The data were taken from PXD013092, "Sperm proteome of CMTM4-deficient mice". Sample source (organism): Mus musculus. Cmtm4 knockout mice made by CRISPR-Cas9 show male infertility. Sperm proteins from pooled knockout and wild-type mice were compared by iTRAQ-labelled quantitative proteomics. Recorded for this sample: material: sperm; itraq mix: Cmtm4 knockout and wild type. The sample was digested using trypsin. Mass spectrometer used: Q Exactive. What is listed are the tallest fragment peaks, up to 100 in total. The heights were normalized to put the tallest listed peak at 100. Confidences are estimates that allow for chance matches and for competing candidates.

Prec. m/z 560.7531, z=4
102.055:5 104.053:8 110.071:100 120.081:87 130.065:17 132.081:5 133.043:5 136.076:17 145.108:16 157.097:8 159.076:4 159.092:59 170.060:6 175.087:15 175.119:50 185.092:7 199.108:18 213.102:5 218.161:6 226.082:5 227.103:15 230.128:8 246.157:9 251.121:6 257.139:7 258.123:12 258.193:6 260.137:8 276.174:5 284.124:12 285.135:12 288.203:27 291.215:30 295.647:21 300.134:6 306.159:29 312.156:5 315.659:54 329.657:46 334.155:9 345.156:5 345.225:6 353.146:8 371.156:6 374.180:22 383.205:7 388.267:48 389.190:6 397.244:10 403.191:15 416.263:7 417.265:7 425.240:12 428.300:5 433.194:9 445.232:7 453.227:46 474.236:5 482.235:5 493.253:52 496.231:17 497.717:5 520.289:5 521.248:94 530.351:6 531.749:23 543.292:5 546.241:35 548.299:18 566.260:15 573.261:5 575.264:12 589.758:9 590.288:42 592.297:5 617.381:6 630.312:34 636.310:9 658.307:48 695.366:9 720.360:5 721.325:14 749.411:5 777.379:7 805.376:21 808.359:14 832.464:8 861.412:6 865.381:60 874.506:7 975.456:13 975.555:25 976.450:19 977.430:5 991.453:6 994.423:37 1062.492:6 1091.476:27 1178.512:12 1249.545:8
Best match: [+144.1021]-DNFHFWASPEGSMHFMR, 0.99
Modified residues: an iTRAQ 4-plex tag on the N-terminus | Molecular formula: C99[13C]3H138N27[15N]O26S2 | Theoretical neutral mass: 2238.9849 Da | Backbone bonds with an ion: 16 of 16 | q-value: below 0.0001 | From protein: Calicin (Ccin, Q8CDE2) | Taxon: Mus musculus | Precursor neutral mass: 2238.983 Da
Assignments: 102.055 -> imm(E), 104.053 -> imm(M), 110.071 -> imm(H), 120.081 -> imm(F), 145.108 -> cleaved tag, 157.097 -> int(SP-CO), 159.076 -> int(AS), 159.092 -> imm(W), 175.119 -> y1, 185.092 -> int(SP), 199.108 -> int(PE-CO), 227.103 -> int(PE), 230.128 -> int(WA-CO), 257.139 -> int(FH-CO), 258.123 -> int(WA), 260.137 -> b1, 284.124 -> int(PEG), 285.135 -> int(FH), 295.647 -> y4^2, 306.159 -> y2, 329.657 -> b4^2, 334.155 -> int(FW), 345.156 -> int(WAS), 371.156 -> int(SPEG), 374.180 -> b2, 403.191 -> b5^2, 433.194 -> y7^2, 453.227 -> y3, 493.253 -> a3, 496.231 -> b6^2, 497.717 -> y8^2, 521.248 -> b3, 531.749 -> b7^2, 546.241 -> y9^2, 566.260 -> b8-H2O^2, 573.261 -> y4-NH3, 575.264 -> b8^2, 589.758 -> y10^2, 590.288 -> y4, 630.312 -> a4, 658.307 -> b4, 721.325 -> y5, 777.379 -> a5, 805.376 -> b5, 808.359 -> y6, 865.381 -> y7, 991.453 -> b6, 994.423 -> y8, 1062.492 -> b7, 1091.476 -> y9, 1178.512 -> y10, 1249.545 -> y11